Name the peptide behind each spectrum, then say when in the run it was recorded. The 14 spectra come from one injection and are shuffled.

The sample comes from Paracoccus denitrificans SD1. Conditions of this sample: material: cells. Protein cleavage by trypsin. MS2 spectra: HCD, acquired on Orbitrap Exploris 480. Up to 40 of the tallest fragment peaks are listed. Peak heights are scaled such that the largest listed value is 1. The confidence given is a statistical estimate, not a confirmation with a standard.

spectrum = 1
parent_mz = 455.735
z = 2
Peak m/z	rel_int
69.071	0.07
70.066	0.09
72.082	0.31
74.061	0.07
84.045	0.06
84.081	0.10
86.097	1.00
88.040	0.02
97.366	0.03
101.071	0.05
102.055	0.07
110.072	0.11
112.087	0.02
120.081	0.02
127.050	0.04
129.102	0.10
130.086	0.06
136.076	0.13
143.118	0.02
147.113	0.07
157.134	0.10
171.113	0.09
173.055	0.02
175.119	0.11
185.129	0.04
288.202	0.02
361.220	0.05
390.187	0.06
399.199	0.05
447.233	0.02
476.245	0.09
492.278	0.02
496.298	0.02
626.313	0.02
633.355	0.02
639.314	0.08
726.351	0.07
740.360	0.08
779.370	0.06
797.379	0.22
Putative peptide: IGTYDVSR
Est. probability: 0.99
What each peak is:
imm. V 72.08
imm. T 74.06
imm. L/I 86.10
imm. D 88.04
imm. R-NH3 112.09
imm. Y 136.08
a(2) 143.12
b(2) 171.11
y(1) 175.12
y(3) 361.22
y(7)-H2O 2+ 390.19
y(7) 2+ 399.20
y(4) 476.25
y(5) 639.31
y(6) 740.36
y(7)-H2O 779.37
y(7) 797.38
tR = 20.4 min

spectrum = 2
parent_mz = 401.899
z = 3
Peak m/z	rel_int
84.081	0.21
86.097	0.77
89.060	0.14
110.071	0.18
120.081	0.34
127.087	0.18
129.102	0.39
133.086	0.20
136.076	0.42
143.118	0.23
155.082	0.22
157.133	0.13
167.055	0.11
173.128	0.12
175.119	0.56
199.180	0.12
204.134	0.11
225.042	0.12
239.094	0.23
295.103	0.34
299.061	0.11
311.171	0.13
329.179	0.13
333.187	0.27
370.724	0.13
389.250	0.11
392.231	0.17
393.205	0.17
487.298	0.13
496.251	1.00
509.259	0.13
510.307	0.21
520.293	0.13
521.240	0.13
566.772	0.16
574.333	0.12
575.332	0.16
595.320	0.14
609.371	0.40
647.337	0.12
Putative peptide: GLKPNVVYSAR
Est. probability: 0.99
What each peak is:
imm. K-NH3 84.08
imm. L/I 86.10
imm. Y 136.08
a(2) 143.12
y(1) 175.12
int PNV 311.17
y(3) 333.19
y(4) 496.25
b(5) 510.31
y(5) 595.32
b(6) 609.37
tR = 27.0 min

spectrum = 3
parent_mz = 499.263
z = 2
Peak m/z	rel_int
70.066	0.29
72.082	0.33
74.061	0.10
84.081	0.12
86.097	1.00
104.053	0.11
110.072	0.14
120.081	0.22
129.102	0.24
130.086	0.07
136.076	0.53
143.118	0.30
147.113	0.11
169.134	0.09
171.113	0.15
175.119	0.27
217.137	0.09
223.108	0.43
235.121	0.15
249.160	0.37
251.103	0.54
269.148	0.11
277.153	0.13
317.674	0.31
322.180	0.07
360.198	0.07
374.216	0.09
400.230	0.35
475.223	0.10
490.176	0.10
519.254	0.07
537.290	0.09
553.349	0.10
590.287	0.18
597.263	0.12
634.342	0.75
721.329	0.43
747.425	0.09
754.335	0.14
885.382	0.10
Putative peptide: SYLPHPQR
Est. probability: 0.99
What each peak is:
imm. P 70.07
imm. L/I 86.10
imm. H 110.07
imm. Y 136.08
y(1) 175.12
a(2) 223.11
int PH 235.12
int YL-CO 249.16
b(2) 251.10
y(4) 2+ 269.15
int YL 277.15
y(5) 2+ 317.67
y(6) 2+ 374.22
y(3) 400.23
y(4) 537.29
y(5) 634.34
y(6) 747.43
tR = 19.9 min

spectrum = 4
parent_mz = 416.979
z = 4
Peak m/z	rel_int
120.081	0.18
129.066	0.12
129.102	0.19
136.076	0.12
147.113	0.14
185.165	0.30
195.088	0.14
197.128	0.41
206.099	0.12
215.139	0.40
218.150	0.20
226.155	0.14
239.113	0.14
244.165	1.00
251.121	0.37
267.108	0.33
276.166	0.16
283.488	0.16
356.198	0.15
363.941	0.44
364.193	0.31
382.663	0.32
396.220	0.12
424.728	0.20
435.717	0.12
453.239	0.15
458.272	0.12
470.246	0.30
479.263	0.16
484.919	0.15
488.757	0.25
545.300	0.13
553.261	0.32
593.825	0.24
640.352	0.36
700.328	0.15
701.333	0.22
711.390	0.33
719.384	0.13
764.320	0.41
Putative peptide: LVHEPLAGHAGIGHTR
Est. probability: 0.99
What each peak is:
a(2) 185.17
y(2) 276.17
y(8) 3+ 283.49
y(7) 2+ 356.20
y(14) 4+ 363.94
y(14) 4+ isotope 364.19
y(12) 3+ 396.22
y(8) 2+ 424.73
y(9) 2+ 453.24
y(4) 470.25
b(4) 479.26
y(14) 3+ 484.92
y(10) 2+ 488.76
y(11) 2+ 545.30
y(12) 2+ 593.83
y(6) 640.35
y(7) 711.39
tR = 23.2 min

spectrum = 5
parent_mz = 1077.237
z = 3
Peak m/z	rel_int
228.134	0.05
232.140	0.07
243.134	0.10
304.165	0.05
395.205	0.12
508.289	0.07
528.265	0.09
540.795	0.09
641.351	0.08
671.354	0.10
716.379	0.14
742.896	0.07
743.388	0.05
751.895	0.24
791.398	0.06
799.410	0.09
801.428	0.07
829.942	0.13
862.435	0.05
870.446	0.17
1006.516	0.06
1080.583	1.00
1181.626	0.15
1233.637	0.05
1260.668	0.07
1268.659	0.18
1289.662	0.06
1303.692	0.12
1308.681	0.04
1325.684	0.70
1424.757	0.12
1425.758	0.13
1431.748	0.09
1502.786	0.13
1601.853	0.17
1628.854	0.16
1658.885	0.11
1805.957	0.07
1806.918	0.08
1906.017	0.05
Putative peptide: EIVDAILDHPTVQAVGFVGSTPIAQYIYGR
Est. probability: 0.98
What each peak is:
int VQ 228.13
y(2) 232.14
b(2) 243.13
int VGF 304.17
y(3) 395.21
y(4) 508.29
b(5) 528.27
y(9) 2+ 540.80
b(6) 641.35
y(5) 671.35
b(13) 2+ 716.38
b(14)-H2O 2+ 742.90
b(14)-NH3 2+ 743.39
b(14) 2+ 751.90
y(6) 799.41
b(15) 2+ 801.43
b(16) 2+ 829.94
y(7) 870.45
b(9) 1006.52
y(9) 1080.58
y(10) 1181.63
y(11) 1268.66
b(12) 1303.69
y(12) 1325.68
y(13) 1424.76
y(13) isotope 1425.76
b(13) 1431.75
b(14) 1502.79
b(15) 1601.85
y(15) 1628.85
b(16) 1658.89
b(17) 1805.96
tR = 105.8 min

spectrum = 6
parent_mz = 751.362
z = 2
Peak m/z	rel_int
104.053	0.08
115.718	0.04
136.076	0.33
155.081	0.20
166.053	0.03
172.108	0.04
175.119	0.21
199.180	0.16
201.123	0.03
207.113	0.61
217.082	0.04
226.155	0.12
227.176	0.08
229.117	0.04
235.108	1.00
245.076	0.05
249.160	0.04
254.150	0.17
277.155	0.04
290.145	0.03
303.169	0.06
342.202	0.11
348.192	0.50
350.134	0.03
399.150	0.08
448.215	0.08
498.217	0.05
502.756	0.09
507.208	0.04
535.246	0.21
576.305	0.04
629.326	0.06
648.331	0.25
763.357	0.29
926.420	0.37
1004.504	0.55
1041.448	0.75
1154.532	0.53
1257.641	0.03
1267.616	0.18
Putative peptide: AYLLDYDISSADR
Est. probability: 0.99
What each peak is:
imm. Y 136.08
y(1) 175.12
int LL-CO 199.18
int IS 201.12
a(2) 207.11
int LL 227.18
int LD 229.12
b(2) 235.11
int YL-CO 249.16
int YL 277.16
y(2) 290.15
int LLD 342.20
b(3) 348.19
y(4) 448.22
int LDYD 507.21
y(5) 535.25
b(5) 576.31
y(6) 648.33
y(7) 763.36
y(8) 926.42
y(9) 1041.45
y(10) 1154.53
y(11) 1267.62
Looks chimeric with: DEPGVPFEVVEER, charge 2, m/z 751.36; its peaks: b(2) 245.08, b(4) 399.15, b(5) 498.22, y(8) 1004.50, y(11) 1257.64
tR = 63.9 min

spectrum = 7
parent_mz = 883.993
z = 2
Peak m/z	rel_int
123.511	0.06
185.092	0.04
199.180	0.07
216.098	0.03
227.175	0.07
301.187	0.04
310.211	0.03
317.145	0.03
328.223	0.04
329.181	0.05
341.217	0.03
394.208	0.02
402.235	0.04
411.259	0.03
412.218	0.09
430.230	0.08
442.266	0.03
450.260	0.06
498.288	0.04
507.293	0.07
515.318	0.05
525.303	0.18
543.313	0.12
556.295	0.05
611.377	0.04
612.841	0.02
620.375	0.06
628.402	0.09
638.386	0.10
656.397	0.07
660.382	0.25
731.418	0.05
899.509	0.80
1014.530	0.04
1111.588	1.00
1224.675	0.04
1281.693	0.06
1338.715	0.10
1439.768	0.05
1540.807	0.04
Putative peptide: LLTTGGLPDPAAPGLAFR
Est. probability: 0.99
What each peak is:
a(2) 199.18
int TGG 216.10
b(2) 227.18
b(3)-H2O 310.21
int TTGG 317.15
b(3) 328.22
int TGGL 329.18
int PAAPG 394.21
b(4)-H2O 411.26
y(9) 2+ 450.26
int PAAPGL 507.29
a(6) 515.32
b(6)-H2O 525.30
b(6) 543.31
y(11) 2+ 556.30
y(12) 2+ 612.84
a(7) 628.40
b(7)-H2O 638.39
b(7) 656.40
y(6) 660.38
y(7) 731.42
y(9) 899.51
y(10) 1014.53
y(11) 1111.59
y(12) 1224.68
y(13) 1281.69
y(14) 1338.72
y(15) 1439.77
y(16) 1540.81
tR = 82.7 min

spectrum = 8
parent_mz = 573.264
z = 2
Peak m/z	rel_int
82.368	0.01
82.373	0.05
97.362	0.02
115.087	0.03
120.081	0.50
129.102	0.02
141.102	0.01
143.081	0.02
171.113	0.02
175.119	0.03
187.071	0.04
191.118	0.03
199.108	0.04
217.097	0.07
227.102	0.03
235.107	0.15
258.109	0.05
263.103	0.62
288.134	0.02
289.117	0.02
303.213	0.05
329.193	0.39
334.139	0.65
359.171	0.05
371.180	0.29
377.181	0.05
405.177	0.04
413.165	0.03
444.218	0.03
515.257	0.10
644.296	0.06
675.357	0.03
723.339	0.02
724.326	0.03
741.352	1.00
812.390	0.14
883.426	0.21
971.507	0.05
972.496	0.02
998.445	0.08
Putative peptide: FDAAPEADGPR
Est. probability: 0.99
What each peak is:
int AA-CO 115.09
imm. F 120.08
int AA 143.08
y(1) 175.12
int DA 187.07
int PE-CO 199.11
int PE 227.10
a(2) 235.11
int DAA 258.11
b(2) 263.10
y(3) 329.19
b(3) 334.14
y(7) 2+ 371.18
a(4) 377.18
b(4) 405.18
int PEAD 413.17
y(4) 444.22
y(5) 515.26
y(6) 644.30
y(7)-H2O 723.34
y(7)-NH3 724.33
y(7) 741.35
y(8) 812.39
y(9) 883.43
y(10) 998.45
tR = 22.4 min

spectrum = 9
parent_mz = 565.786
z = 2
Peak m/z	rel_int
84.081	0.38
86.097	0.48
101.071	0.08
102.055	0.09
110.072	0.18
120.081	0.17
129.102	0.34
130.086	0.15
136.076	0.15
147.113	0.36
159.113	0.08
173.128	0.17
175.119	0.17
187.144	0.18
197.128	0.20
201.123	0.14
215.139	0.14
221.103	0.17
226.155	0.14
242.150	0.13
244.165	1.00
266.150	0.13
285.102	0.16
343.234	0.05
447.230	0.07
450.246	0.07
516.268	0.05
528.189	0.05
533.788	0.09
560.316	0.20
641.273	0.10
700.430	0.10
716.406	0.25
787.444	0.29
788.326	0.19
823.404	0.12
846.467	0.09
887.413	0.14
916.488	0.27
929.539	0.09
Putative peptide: M[Oxidation]HGGEIFVPK
Est. probability: 0.99
What each peak is:
imm. K-NH3 84.08
imm. L/I 86.10
imm. E 102.06
imm. H 110.07
imm. F 120.08
y(1)-H2O 129.10
y(1)-NH3 130.09
y(1) 147.11
int VP 197.13
b(2)-CH4SO 221.10
y(2)-H2O 226.16
y(2) 244.17
b(2) 285.10
y(3) 343.23
b(5) 528.19
parent-CH4SO 2+ 533.79
b(6) 641.27
b(8)-CH4SO 823.40
y(8) 846.47
b(8) 887.41
tR = 30.1 min

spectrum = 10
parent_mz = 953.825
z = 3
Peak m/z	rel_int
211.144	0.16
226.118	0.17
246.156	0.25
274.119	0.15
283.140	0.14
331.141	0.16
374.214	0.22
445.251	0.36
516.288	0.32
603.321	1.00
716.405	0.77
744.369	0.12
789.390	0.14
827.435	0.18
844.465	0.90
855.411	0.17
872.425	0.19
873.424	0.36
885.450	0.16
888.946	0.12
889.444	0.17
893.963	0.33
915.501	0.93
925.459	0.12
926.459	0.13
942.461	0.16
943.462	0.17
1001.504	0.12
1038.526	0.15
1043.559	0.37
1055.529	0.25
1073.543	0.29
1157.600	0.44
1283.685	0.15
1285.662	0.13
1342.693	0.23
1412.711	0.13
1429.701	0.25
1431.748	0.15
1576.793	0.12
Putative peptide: SWGFGPQISLPLFSGGANQAQLSAAQAR
Est. probability: 0.99
What each peak is:
int LP 211.14
int PQ 226.12
y(2) 246.16
b(2) 274.12
int GPQ 283.14
b(3) 331.14
y(3) 374.21
y(4) 445.25
y(5) 516.29
y(6) 603.32
y(7) 716.41
y(8)-NH3 827.44
y(8) 844.47
b(8)-H2O 855.41
b(8) 873.42
y(18)-NH3 2+ 885.45
y(18) 2+ 893.96
y(9) 915.50
y(10) 1043.56
b(10)-H2O 1055.53
b(10) 1073.54
y(11) 1157.60
b(12) 1283.69
y(13) 1285.66
y(14) 1342.69
y(15) 1429.70
y(16) 1576.79
tR = 105.1 min

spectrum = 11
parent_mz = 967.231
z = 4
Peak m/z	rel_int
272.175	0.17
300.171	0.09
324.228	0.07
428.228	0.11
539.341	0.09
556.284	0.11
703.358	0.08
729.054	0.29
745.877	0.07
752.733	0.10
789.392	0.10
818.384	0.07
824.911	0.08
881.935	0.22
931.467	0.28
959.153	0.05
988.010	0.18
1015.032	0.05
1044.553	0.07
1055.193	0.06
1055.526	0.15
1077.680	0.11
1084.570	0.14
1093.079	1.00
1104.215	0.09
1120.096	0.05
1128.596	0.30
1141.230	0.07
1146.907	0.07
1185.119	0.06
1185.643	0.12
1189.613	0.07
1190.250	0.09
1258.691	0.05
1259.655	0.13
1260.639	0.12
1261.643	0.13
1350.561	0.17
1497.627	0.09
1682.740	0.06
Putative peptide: WLQQFDSSGEGDFLAPILVNASPYERPEQYRPR
Est. probability: 0.99
What each peak is:
y(2) 272.18
b(2) 300.17
int PIL 324.23
b(3) 428.23
b(4) 556.28
b(5) 703.36
y(18) 3+ 729.05
y(11) 2+ 745.88
y(19) 3+ 752.73
y(12) 2+ 789.39
b(6) 818.38
y(13) 2+ 824.91
y(14) 2+ 881.94
y(15) 2+ 931.47
y(16) 2+ 988.01
y(17) 2+ 1044.55
y(28) 3+ 1055.19
y(28) 3+ isotope 1055.53
y(8)-NH3 1084.57
y(18) 2+ 1093.08
y(29) 3+ 1104.22
y(19) 2+ 1128.60
b(12) 1350.56
b(13) 1497.63
tR = 98.7 min

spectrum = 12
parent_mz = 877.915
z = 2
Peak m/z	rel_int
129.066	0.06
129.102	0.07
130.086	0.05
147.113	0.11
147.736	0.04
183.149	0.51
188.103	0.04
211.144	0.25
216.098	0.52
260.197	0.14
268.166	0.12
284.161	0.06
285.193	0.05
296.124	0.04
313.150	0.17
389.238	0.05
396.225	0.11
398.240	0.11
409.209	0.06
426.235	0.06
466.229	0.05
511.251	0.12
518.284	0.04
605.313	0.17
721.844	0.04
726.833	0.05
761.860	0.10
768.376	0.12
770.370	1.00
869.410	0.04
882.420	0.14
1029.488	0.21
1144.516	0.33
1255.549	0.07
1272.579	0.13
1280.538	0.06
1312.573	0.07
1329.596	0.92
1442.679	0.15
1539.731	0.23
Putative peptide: TNPLGQDFNYSEELK
Est. probability: 0.99
What each peak is:
y(1)-H2O 129.10
y(1)-NH3 130.09
y(1) 147.11
int PL-CO 183.15
a(2) 188.10
int PL 211.14
b(2) 216.10
y(2) 260.20
int PLG 268.17
b(3)-NH3 296.12
b(3) 313.15
y(3) 389.24
int PLGQ 396.23
a(4) 398.24
b(4)-NH3 409.21
b(4) 426.24
b(5)-NH3 466.23
int PLGQD 511.25
y(4) 518.28
y(5) 605.31
y(12) 2+ 721.84
y(13)-NH3 2+ 761.86
y(6) 768.38
y(13) 2+ 770.37
parent-NH3 2+ 869.41
y(7) 882.42
y(8) 1029.49
y(9) 1144.52
y(10)-NH3 1255.55
y(10) 1272.58
y(11)-NH3 1312.57
y(11) 1329.60
y(12) 1442.68
y(13) 1539.73
tR = 61.5 min

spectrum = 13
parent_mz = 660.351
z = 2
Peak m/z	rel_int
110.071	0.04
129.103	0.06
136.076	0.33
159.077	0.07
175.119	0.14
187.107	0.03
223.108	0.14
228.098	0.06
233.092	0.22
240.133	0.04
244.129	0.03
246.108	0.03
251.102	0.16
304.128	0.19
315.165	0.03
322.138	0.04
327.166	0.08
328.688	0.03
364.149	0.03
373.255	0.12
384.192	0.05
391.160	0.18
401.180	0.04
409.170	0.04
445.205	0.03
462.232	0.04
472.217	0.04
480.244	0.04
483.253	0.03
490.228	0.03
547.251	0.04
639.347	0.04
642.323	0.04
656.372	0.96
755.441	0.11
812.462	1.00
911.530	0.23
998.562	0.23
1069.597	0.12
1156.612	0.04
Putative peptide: YSASVGVPADVVR
Est. probability: 0.99
What each peak is:
imm. Y 136.08
int SA 159.08
y(1) 175.12
int SV 187.11
a(2) 223.11
int SAS-H2O 228.10
b(2)-H2O 233.09
int SVG 244.13
int SAS 246.11
b(2) 251.10
b(3)-H2O 304.13
int ASVG 315.17
b(3) 322.14
y(6) 2+ 328.69
y(3) 373.26
b(4)-H2O 391.16
b(4) 409.17
b(5)-H2O 490.23
b(6)-H2O 547.25
y(6)-NH3 639.35
y(6) 656.37
y(7) 755.44
y(8) 812.46
y(9) 911.53
y(10) 998.56
y(11) 1069.60
tR = 45.5 min

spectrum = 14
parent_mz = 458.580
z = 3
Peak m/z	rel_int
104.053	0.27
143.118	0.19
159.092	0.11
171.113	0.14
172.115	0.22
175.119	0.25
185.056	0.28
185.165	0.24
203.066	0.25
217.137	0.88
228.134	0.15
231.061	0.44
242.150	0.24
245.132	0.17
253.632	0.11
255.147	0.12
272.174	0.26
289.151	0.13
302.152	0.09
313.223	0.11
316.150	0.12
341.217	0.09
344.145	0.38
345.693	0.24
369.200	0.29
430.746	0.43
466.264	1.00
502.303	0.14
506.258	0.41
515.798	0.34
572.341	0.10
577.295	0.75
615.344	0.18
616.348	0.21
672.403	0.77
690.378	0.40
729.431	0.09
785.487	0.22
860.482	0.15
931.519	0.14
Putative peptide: DDLVAGLIAHGHR
Est. probability: 0.99
What each peak is:
int VA-CO 143.12
int VA 171.11
y(1) 175.12
a(2) 203.07
int VAG 228.13
b(2) 231.06
int AGL 242.15
y(4) 2+ 253.63
y(5) 2+ 289.15
a(3) 316.15
int LVAG 341.22
b(3) 344.15
y(6) 2+ 345.69
y(3) 369.20
y(8) 2+ 430.75
y(9) 2+ 466.26
y(4) 506.26
y(10) 2+ 515.80
y(11) 2+ 572.34
y(5) 577.30
y(6) 690.38
y(8) 860.48
y(9) 931.52
tR = 53.8 min